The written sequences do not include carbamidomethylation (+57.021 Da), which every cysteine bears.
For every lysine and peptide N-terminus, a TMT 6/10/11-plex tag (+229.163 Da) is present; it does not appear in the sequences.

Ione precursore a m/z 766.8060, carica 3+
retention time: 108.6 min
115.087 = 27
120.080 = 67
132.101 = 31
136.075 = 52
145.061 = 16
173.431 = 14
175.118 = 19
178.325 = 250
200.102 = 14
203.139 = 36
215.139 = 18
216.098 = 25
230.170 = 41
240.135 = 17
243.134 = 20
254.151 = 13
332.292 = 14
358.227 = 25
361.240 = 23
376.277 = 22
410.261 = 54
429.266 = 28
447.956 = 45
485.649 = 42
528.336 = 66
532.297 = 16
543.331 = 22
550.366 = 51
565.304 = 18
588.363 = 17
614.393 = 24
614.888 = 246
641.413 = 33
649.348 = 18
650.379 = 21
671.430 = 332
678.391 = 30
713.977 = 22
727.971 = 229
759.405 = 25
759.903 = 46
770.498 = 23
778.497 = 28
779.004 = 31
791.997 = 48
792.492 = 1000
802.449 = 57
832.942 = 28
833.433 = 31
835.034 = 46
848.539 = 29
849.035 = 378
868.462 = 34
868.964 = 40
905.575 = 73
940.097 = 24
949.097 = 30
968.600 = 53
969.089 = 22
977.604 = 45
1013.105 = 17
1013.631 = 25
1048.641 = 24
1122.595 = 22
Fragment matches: 132.101 is y1 +L, 203.139 is y2 +A, 358.227 is b1 +Q, 429.266 is b2 +A, 528.336 is b3 +V, 641.413 is b4 +I, 550.366 is b6++ +TK, 614.888 is b7++ +E, 671.430 is b8++ +L, 727.971 is b9++ +I, 792.492 is b10++ +E, 849.035 is b11++ +I, 905.575 is b12++ +I, 949.097 is b13++ +S, 977.604 is b14++ +G, 1048.641 is b16++ +AA, 968.600 is b14-H2O++, 969.089 is b14-NH3++, 145.061 is SG internal, 200.102 is GAA internal, 215.139 is IT internal, 216.098 is SGA internal, 243.134 is EL internal, 230.170 is cleaved tag
Candidates, best first:
  QAVITKELIEIISGAAAL | 0.99
Mods: only the fixed ones; Explained intensity: 67%; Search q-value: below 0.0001; From protein: ATP synthase F(1) complex subunit gamma, mitochondrial (ATP5F1C, P36542); Residues: 280-297; Taxon: Homo sapiens; Precursor neutral mass: 2297.396 Da; Residues the ladder does not order: T5-K6

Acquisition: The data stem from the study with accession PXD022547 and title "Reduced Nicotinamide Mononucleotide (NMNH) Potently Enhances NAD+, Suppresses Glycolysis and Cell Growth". Derived from Homo sapiens. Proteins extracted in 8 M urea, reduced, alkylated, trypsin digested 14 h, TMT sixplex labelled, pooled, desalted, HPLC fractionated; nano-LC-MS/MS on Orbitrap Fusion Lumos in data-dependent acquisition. Experimental condition: material: cultured cells. The protease used was trypsin. The measurements used Orbitrap Fusion Lumos as the mass spectrometer and HCD for fragmentation.